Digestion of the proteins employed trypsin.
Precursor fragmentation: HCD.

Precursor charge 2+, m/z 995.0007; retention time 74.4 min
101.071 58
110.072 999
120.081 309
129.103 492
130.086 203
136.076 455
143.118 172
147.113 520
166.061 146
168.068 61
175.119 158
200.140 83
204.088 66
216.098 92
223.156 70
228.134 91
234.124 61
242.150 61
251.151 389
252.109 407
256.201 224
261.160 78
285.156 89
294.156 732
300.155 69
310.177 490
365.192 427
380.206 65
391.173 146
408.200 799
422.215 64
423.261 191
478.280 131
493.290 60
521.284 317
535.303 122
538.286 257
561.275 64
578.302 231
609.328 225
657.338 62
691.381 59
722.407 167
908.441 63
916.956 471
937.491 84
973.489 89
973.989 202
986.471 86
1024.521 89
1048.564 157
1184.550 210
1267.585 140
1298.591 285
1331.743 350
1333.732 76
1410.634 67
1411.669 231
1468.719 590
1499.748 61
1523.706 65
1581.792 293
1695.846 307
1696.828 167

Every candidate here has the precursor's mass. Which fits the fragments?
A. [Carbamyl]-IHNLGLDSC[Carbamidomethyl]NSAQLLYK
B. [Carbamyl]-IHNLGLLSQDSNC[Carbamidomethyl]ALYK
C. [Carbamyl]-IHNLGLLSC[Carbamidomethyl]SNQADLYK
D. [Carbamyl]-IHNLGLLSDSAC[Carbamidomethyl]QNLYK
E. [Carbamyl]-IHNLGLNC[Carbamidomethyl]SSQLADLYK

[Carbamyl]-IHNLGLNC[Carbamidomethyl]SSQLADLYK, choice E.

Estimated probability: 0.99
Peak assignments: [(147.113, "y1"), (310.177, "y2"), (423.261, "y3"), (538.286, "y4"), (609.328, "y5"), (722.407, "y6"), (937.491, "y8"), (1024.521, "y9"), (1184.550, "y10"), (1298.591, "y11"), (1411.669, "y12"), (1468.719, "y13"), (1581.792, "y14"), (1695.846, "y15"), (916.956, "y16++"), (294.156, "b2"), (408.200, "b3"), (521.284, "b4"), (578.302, "b5"), (691.381, "b6"), (1267.585, "b11"), (130.086, "y1-NH3"), (908.441, "y16-NH3++"), (391.173, "b3-NH3"), (561.275, "b5-NH3"), (129.103, "a1"), (380.206, "a3"), (493.290, "a4"), (986.471, "prec-NH3++"), (200.140, "int. NL-CO"), (216.098, "int. SQ"), (228.134, "int. NL"), (242.150, "int. QL"), (252.109, "int. HN"), (285.156, "int. NLG"), (300.155, "int. LAD"), (365.192, "int. HNL"), (422.215, "int. HNLG"), (101.071, "imm. Q"), (110.072, "imm. H"), (136.076, "imm. Y")]